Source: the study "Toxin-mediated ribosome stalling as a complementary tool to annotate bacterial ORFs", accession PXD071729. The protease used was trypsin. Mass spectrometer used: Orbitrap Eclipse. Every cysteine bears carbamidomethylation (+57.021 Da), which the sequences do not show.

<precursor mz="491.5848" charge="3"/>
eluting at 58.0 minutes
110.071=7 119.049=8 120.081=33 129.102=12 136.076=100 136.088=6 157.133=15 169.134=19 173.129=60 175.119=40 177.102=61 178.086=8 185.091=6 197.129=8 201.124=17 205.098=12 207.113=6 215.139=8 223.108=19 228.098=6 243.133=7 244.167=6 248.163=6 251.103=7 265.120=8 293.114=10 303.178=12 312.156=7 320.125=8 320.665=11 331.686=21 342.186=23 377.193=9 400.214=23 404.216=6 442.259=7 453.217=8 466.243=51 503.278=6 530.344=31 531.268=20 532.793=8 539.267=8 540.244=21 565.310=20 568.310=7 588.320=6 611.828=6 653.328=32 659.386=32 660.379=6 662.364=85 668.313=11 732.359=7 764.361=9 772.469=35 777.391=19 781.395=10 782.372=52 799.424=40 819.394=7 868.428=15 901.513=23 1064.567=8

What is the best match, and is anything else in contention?
YSSAYELEGAVKR
Probability correct: 99%
Other possibilities: -

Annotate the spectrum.
136.076 → imm. Y
175.119 → y1
772.469 → y7
659.386 → y6
530.344 → y5
901.513 → y8
223.108 → a2
320.125 → b3-H2O
1064.567 → y9
532.793 → y9++
251.103 → b2
568.310 → y10++
442.259 → y8-H2O++
611.828 → y11++

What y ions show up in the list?
y1, y5, y6, y7, y8, y9, y10 and y11.

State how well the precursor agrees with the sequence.
The calculated value is m/z 491.5842, and the resulting error is +1.3 ppm.

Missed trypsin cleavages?
It contains 1, located after K12.

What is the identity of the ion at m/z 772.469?
m/z 772.469, ion y7, the last 7 residues (LEGAVKR), charge 1+.